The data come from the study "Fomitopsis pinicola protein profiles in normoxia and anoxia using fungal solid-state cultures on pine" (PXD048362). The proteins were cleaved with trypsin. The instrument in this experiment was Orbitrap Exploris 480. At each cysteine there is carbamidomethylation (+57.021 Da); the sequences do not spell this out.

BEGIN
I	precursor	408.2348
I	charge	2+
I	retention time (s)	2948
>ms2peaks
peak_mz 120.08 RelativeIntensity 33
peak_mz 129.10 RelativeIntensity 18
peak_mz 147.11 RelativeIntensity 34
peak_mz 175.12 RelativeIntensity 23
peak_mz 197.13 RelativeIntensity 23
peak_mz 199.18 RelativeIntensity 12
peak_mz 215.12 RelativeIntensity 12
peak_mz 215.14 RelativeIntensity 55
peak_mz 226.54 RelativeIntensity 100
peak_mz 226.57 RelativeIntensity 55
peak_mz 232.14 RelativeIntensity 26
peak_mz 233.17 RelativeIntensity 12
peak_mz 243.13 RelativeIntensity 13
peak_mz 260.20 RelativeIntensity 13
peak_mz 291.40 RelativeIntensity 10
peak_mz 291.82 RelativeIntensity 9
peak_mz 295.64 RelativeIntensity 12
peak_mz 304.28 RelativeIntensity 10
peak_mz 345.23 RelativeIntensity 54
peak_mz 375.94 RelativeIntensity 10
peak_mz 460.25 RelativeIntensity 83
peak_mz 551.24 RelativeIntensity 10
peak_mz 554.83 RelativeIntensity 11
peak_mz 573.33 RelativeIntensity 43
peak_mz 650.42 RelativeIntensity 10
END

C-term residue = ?
R = arginine.

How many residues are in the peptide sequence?
It contains 7 residues.

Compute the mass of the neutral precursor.
Take the m/z, subtract 1.00728, multiply what remains by 2, and you get 814.455 Da.

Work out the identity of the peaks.
y1 +R = 175.12, y2 +G = 232.14, y3 +L = 345.23, y4 +D = 460.25, y5 +I = 573.33, b2 +EL = 243.13, y2-NH3 = 215.12, a2 = 215.14

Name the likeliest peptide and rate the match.
#1 ELIDLGR, secure, 98%